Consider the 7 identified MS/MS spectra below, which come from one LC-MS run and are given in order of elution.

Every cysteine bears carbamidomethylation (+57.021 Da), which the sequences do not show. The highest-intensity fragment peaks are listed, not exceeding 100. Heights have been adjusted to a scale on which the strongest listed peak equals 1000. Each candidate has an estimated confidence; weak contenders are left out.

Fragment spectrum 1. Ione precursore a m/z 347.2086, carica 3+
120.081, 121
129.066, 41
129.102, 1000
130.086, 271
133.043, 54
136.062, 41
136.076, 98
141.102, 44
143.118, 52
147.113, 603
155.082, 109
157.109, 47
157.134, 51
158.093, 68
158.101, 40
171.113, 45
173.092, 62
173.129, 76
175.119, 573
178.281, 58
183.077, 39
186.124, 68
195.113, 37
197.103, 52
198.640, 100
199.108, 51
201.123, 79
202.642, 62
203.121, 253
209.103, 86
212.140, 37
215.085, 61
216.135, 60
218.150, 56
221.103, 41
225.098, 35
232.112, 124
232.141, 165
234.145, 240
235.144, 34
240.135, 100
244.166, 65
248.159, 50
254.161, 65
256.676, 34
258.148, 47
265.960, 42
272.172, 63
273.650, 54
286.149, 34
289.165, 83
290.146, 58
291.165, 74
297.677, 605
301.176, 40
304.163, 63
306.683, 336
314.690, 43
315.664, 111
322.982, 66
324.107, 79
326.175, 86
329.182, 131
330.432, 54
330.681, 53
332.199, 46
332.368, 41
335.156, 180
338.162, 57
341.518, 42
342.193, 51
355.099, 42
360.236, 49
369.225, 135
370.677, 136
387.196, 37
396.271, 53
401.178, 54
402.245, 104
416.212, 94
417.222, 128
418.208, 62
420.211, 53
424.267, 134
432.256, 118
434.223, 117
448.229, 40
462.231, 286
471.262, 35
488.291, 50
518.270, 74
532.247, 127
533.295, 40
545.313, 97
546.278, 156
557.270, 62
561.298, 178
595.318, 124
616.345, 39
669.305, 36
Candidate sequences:
* GRPIAGQGRK (0.90)
Error: -0.7 ppm | Matched intensity: 23% | Organism: Mus musculus
What each peak is: 129.102 is y1-H2O; 130.086 is y1-NH3; 147.113 is y1; 197.103 is b2-NH3; 248.159 is b5 2+; 360.236 is y3; 396.271 is a4; 424.267 is b4; 471.262 is y4-NH3; 488.291 is y4; 545.313 is y5; 616.345 is y6

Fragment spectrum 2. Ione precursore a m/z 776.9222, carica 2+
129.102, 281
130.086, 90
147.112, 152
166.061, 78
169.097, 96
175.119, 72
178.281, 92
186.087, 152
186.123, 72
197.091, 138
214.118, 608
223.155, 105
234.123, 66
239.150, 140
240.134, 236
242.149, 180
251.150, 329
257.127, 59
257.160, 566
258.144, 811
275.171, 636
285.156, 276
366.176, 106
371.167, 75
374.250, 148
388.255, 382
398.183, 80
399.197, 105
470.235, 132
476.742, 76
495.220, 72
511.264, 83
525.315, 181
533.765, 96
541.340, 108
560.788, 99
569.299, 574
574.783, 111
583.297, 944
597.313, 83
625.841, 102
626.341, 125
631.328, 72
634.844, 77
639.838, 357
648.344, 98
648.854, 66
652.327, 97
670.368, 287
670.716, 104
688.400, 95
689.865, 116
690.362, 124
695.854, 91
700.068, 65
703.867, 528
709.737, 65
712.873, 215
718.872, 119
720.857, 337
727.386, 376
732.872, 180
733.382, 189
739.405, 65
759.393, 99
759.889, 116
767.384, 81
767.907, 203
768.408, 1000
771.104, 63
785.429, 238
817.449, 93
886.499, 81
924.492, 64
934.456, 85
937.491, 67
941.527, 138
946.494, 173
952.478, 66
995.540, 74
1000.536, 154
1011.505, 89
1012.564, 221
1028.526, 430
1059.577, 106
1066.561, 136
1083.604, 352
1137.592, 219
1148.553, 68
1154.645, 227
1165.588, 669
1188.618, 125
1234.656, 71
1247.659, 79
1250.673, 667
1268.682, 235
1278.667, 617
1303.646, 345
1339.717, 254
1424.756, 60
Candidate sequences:
* VNANAAARPYHIQK (0.99)
Error: +1.8 ppm | Matched intensity: 69% | Organism: Mus musculus
What each peak is: 129.102 is y1-H2O; 130.086 is y1-NH3; 147.112 is y1; 186.087 is internal NA; 186.123 is a2; 197.091 is b2-NH3; 214.118 is b2; 223.155 is internal HI-CO; 242.149 is internal IQ; 251.150 is internal HI; 257.160 is a3; 258.144 is y2-NH3; 275.171 is y2; 285.156 is b3; 371.167 is internal NANA; 388.255 is y3; 398.183 is internal PYH; 399.197 is b4; 470.235 is b5; 511.264 is internal PYHI; 525.315 is y4; 574.783 is b11-NH3 2+; 583.297 is b11 2+; 631.328 is b12-NH3 2+; 634.844 is y11 2+; 639.838 is b12 2+; 670.368 is y12 2+; 703.867 is b13 2+; 718.872 is y13-NH3 2+; 727.386 is y13 2+; 767.907 is parent-H2O 2+; 768.408 is b8; 785.429 is y6; 941.527 is y7; 995.540 is y8-NH3; 1000.536 is a10; 1011.505 is b10-NH3; 1012.564 is y8; 1028.526 is b10; 1083.604 is y9; 1137.592 is a11; 1148.553 is b11-NH3; 1154.645 is y10; 1165.588 is b11; 1250.673 is a12; 1268.682 is y11; 1278.667 is b12; 1339.717 is y12

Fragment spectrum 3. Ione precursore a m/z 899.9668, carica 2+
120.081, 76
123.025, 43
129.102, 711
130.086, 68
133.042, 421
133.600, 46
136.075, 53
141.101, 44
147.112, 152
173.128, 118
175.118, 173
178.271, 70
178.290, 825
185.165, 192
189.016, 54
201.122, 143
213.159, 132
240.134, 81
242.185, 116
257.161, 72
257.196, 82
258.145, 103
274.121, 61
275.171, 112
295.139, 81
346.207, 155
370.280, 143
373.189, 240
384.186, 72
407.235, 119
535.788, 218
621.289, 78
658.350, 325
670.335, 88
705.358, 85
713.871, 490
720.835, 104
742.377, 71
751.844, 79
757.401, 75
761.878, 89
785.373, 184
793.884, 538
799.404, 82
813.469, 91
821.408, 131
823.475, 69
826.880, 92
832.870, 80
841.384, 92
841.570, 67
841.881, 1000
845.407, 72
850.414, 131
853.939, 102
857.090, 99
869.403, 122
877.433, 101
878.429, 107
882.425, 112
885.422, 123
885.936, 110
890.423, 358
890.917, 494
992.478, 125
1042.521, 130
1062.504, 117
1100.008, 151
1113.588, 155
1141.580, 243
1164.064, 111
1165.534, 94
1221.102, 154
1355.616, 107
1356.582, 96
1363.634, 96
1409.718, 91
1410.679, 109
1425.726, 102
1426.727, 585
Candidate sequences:
* VLCPSNSQRVPSQAQK (0.90)
Error: +1.9 ppm | Matched intensity: 37% | Organism: Mus musculus
What each peak is: 129.102 is y1-H2O; 130.086 is y1-NH3; 133.042 is imm. C(cam); 147.112 is y1; 185.165 is a2; 213.159 is b2; 257.161 is y2-H2O; 258.145 is y2-NH3; 275.171 is y2; 346.207 is y3; 373.189 is b3; 384.186 is internal PSQA; 658.350 is y6; 705.358 is y13-NH3 2+; 713.871 is y13 2+; 785.373 is y14-NH3 2+; 793.884 is y14 2+; 1141.580 is b10; 1409.718 is y13-NH3; 1426.727 is y13

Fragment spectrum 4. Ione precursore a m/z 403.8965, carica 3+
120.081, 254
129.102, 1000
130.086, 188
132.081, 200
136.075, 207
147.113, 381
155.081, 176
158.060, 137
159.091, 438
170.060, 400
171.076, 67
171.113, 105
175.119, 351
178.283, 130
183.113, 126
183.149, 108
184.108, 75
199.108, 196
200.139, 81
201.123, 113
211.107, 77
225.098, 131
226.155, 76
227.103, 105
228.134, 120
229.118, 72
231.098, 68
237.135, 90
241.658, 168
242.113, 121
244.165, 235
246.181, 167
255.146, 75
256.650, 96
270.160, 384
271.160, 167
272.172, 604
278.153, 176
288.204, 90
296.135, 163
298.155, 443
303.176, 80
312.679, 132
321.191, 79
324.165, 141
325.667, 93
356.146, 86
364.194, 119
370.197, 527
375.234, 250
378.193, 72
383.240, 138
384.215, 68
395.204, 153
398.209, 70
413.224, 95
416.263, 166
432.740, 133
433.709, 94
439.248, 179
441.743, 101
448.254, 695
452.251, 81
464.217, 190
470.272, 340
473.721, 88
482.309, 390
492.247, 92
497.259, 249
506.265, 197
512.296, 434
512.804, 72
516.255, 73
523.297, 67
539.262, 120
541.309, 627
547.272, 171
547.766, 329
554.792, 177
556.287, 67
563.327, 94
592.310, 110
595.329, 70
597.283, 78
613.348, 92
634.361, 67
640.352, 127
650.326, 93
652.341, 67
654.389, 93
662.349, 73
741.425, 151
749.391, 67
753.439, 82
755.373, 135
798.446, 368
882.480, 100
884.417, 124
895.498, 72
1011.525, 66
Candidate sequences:
* WKPGSLASHVK (0.99)
Error: +0.9 ppm | Matched intensity: 38%
What each peak is: 129.102 is y1-H2O; 130.086 is y1-NH3; 147.113 is y1; 159.091 is imm. W; 242.113 is internal PGS; 246.181 is y2; 271.160 is y5 2+; 296.135 is internal ASH; 298.155 is b2-NH3; 324.165 is internal SHV; 383.240 is y3; 395.204 is b3-NH3; 439.248 is y9-H2O 2+; 448.254 is y9 2+; 470.272 is y4; 512.296 is y10 2+; 523.297 is y5-H2O; 539.262 is b5-NH3; 541.309 is y5; 556.287 is b5; 652.341 is b6-NH3; 654.389 is y6; 741.425 is y7; 798.446 is y8; 895.498 is y9
Apparently also in the isolation window: TPEELQHSLR (3+, m/z 403.88): 175.119 is y1; 199.108 is b2; 288.204 is y2; 375.234 is y3; 640.352 is y5; 753.439 is y6; 882.480 is y7; 1011.525 is y8

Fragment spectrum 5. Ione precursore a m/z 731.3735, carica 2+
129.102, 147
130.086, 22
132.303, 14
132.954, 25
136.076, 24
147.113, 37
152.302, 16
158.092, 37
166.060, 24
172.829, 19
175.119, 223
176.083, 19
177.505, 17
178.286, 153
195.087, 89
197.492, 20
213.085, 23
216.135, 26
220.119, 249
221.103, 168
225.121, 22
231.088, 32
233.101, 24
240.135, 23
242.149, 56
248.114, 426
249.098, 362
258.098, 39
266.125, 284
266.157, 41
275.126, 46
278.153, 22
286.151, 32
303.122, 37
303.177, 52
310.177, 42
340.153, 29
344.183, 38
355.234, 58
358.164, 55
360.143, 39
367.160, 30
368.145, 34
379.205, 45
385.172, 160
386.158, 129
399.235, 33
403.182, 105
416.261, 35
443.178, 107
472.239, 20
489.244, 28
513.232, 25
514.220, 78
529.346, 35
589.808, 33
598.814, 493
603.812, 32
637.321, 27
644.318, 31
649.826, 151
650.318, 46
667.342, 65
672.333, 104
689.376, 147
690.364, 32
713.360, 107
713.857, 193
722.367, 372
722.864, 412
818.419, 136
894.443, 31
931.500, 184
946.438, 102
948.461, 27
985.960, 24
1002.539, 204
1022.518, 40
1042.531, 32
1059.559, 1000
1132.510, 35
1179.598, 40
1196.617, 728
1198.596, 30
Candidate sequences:
* QHHGALECLLQR (0.99)
Error: +1.2 ppm | Matched intensity: 70% | Organism: Mus musculus
What each peak is: 158.092 is y1-NH3; 175.119 is y1; 195.087 is internal HG; 242.149 is internal LQ; 248.114 is b2-H2O; 249.098 is b2-NH3; 266.125 is b2; 275.126 is internal HH; 286.151 is y2-NH3; 303.177 is y2; 355.234 is internal LLQ; 385.172 is b3-H2O; 386.158 is b3-NH3; 399.235 is y3-NH3; 403.182 is b3; 416.261 is y3; 443.178 is b4-NH3; 513.232 is b5-H2O; 514.220 is b5-NH3; 529.346 is y4; 589.808 is y10-H2O 2+; 598.814 is y10 2+; 667.342 is y11 2+; 689.376 is y5; 722.367 is parent-H2O 2+; 722.864 is parent-NH3 2+; 818.419 is y6; 931.500 is y7; 1002.539 is y8; 1042.531 is y9-NH3; 1059.559 is y9; 1179.598 is y10-NH3; 1196.617 is y10

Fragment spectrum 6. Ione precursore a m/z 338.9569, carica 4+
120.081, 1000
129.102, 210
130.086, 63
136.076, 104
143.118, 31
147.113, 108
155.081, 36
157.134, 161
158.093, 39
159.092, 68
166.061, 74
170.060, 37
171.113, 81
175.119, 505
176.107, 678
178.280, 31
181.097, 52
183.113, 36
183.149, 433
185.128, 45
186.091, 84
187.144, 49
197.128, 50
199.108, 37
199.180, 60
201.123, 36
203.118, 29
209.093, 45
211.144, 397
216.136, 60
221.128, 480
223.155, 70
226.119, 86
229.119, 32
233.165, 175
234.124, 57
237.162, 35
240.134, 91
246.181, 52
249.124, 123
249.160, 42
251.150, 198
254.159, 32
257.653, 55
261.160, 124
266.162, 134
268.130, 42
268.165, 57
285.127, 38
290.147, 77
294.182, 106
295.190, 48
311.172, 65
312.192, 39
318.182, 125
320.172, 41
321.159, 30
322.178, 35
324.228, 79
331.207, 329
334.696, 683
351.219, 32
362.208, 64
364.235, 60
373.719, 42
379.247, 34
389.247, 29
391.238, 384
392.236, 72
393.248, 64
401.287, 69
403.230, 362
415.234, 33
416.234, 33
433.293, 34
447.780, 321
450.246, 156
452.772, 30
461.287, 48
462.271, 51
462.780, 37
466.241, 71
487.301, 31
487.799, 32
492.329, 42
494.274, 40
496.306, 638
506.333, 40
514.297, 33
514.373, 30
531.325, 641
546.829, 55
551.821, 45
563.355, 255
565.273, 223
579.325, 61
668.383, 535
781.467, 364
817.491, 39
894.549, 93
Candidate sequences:
* IFTPLLHKIDR (0.99)
Error: +0.7 ppm | Matched intensity: 67% | Organism: Mus musculus
What each peak is: 120.081 is imm. F; 158.093 is y1-NH3; 171.113 is internal TP-CO; 175.119 is y1; 181.097 is internal TP-H2O; 183.149 is internal PL-CO; 199.108 is internal TP; 201.123 is internal ID-CO; 211.144 is internal PL; 221.128 is internal FT-CO; 223.155 is internal LH-CO; 229.119 is internal ID; 233.165 is a2; 249.124 is internal FT; 251.150 is internal LH; 257.653 is y4-NH3 2+; 261.160 is b2; 266.162 is internal HK; 290.147 is y2; 294.182 is internal TPL-H2O; 312.192 is internal TPL; 324.228 is internal PLL; 331.207 is y8 3+; 334.696 is y5 2+; 362.208 is b3; 364.235 is internal LLH; 379.247 is internal LHK; 391.238 is y6 2+; 403.230 is y3; 447.780 is y7 2+; 461.287 is internal PLLH; 487.301 is y8-H2O 2+; 487.799 is y8-H2O 2+ M+1; 492.329 is internal LLHK; 494.274 is internal HKID; 496.306 is y8 2+; 514.297 is y4-NH3; 531.325 is y4; 546.829 is y9 2+; 668.383 is y5; 781.467 is y6; 894.549 is y7

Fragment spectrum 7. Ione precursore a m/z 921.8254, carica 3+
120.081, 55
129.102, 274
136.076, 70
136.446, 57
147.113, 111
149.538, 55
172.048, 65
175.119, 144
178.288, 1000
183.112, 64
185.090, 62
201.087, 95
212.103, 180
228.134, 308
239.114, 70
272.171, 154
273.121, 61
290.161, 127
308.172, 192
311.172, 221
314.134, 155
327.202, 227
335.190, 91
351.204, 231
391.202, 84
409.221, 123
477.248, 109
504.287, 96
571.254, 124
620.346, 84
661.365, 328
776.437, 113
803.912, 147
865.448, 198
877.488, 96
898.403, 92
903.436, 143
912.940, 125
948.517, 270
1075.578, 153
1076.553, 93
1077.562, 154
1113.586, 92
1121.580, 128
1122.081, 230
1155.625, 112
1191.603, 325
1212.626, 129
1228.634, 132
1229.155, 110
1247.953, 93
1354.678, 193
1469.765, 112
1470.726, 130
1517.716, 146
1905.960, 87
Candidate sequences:
* GLHTLHSANIIHGSLHQNNVFALNR (0.90)
Error: +2.4 ppm | Matched intensity: 26% | Organism: Mus musculus
What each peak is: 120.081 is imm. F; 175.119 is y1; 273.121 is internal SAN; 290.161 is b3-H2O; 308.172 is b3; 391.202 is b4-H2O; 409.221 is b4; 504.287 is b5-H2O; 620.346 is y5; 776.437 is b15 2+; 803.912 is y14 2+; 1075.578 is y9; 1121.580 is y20 2+; 1122.081 is y20 2+ M+1; 1212.626 is y10; 1228.634 is y22 2+; 1229.155 is b23-H2O 2+; 1469.765 is y13

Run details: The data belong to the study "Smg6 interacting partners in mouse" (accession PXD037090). Organism(s): Mus musculus. The study asks how the NMD endonuclease SMG6 acts in male germ cells and whether it links to the chromatoid body and the piRNA pathway. Testis lysates from adult mice were immunoprecipitated with anti-SMG6, anti-SMG7 or rabbit IgG control, and the bound proteins were identified by mass spectrometry. Conditions of this sample: material: chromatoid body from testis; genotype: Smg6 germ-cell conditional knockout (Ngn3-Cre); extract: DDX4 immunoprecipitation (chromatoid body isolation). Protein digestion was performed with trypsin. Instrument: LTQ Orbitrap Elite; fragmentation: HCD.